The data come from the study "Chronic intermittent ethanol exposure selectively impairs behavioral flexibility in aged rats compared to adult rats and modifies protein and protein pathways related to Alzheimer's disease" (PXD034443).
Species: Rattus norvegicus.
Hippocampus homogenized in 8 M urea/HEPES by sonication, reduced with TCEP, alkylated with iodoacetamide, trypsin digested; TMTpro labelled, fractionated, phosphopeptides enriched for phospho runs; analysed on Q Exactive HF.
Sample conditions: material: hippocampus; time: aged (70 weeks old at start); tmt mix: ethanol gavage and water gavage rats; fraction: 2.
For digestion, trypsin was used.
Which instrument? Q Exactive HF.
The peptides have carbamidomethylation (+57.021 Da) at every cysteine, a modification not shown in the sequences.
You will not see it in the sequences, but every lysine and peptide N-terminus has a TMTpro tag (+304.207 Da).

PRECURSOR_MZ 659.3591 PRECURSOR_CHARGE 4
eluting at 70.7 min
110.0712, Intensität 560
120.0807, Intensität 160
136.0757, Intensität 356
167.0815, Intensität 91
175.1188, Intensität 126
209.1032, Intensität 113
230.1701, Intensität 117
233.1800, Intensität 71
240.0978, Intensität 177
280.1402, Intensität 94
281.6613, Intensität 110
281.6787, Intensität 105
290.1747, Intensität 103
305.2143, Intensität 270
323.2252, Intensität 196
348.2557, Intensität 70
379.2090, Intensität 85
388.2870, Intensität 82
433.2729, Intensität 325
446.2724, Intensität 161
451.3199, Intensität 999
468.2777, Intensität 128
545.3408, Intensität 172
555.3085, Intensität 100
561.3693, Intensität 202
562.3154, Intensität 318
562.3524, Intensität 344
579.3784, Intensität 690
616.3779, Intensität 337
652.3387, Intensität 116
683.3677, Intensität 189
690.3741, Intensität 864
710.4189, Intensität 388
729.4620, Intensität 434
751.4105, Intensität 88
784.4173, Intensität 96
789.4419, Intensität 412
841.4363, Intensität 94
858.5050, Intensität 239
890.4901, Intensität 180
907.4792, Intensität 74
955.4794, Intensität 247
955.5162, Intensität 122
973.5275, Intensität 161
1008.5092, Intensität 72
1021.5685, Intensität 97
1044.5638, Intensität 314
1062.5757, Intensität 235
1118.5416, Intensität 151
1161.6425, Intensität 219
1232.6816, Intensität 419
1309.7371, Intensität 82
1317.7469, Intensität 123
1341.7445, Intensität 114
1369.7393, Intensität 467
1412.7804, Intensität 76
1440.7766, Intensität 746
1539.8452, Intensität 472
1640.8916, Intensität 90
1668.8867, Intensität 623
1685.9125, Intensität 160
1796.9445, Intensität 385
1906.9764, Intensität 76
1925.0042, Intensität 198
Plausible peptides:
1) QEQVTTAVAHAVEQQMQK (very strong, 99%)
Precursor error: -0.7 ppm; Bonds covered: 16 of 17; Organism: Rattus norvegicus; Neutral mass: 2633.407 Da
What each peak is: {"451.3199": "y1", "579.3784": "y2", "710.4189": "y3", "433.2729": "b1", "562.3154": "b2", "690.3741": "b3", "789.4419": "b4", "890.4901": "b5", "1062.5757": "b7", "1161.6425": "b8", "1232.6816": "b9", "1369.7393": "b10", "1440.7766": "b11", "1539.8452": "b12", "1668.8867": "b13", "1796.9445": "b14", "1925.0042": "b15", "561.3693": "y2-18", "562.3524": "y2-17", "281.6787": "y2-17^2", "973.5275": "b6-18", "1044.5638": "b7-18", "1341.7445": "a10", "1412.7804": "a11", "1640.8916": "a13", "209.1032": "int(AH)", "280.1402": "int(AHA)", "379.2090": "int(AVAH)", "110.0712": "imm H", "305.2143": "cleaved tag"}
Further peaks fit a co-eluting peptide: YSQTGNYELAVALSR [z=3] - y1 175.1188, y4 446.2724, y5 545.3408, b2 555.3085, y6 616.3779, b3 683.3677, y7 729.4620, b4 784.4173, b5 841.4363, y8 858.5050, b6 955.4794, y9 1021.5685, b7 1118.5416